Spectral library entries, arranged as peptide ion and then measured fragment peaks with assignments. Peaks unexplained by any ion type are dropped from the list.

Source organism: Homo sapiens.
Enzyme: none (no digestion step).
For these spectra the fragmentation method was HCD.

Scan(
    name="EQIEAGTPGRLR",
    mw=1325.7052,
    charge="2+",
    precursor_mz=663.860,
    mz=[175.119, 240.098, 258.109, 414.246, 535.311, 581.354, 590.826, 598.381, 599.335, 654.856, 655.343, 739.423, 756.443, 810.460, 827.486, 939.501, 956.530, 1052.576, 1069.608],
    i=[44.2, 20.8, 46.9, 31.9, 19.0, 17.9, 15.8, 19.0, 27.7, 77.7, 100.0, 15.5, 18.5, 19.7, 22.9, 22.5, 21.9, 20.8, 12.8],
    ann=["y1", "b2-H2O", "b2", "y8^2", "y10^2", "y5-NH3", "y11-NH3^2", "y5", "y11^2", "p-H2O^2", "p-NH3^2", "y7-NH3", "y7", "y8-NH3", "y8", "y9-NH3", "y9", "y10-NH3", "y10"]
)
Assignment confidence: 99%

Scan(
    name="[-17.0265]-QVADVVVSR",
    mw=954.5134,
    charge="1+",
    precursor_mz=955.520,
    mz=[112.086, 175.119, 187.108, 262.150, 282.145, 361.218, 397.172, 443.264, 460.288, 468.245, 496.240, 541.346, 559.357, 567.312, 595.307, 674.376, 937.505],
    i=[3.0, 20.8, 2.5, 7.8, 3.6, 3.6, 39.8, 5.0, 6.2, 23.7, 55.2, 3.7, 100.0, 4.2, 25.9, 4.3, 16.5],
    ann=["imm. R-NH3", "y1", "VS internal", "y2", "b3", "y3", "b4", "y4-NH3", "y4", "a5", "b5", "y5-H2O", "y5", "a6", "b6", "y6", "p-H2O"]
)
Assignment confidence: 99%

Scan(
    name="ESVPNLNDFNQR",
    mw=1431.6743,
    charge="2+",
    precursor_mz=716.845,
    mz=[120.081, 175.120, 199.072, 217.083, 298.142, 325.189, 550.765, 559.273, 564.295, 679.320, 793.359, 906.439, 1020.486, 1117.542],
    i=[18.9, 15.2, 20.7, 14.1, 11.0, 10.9, 10.8, 51.8, 17.5, 11.4, 34.7, 33.0, 30.5, 100.0],
    ann=["imm. F", "y1", "b2-H2O", "b2", "b3-H2O", "PNL internal", "y9-NH3^2", "y9^2", "y4", "y5", "y6", "y7", "y8", "y9"]
)
Assignment confidence: 99%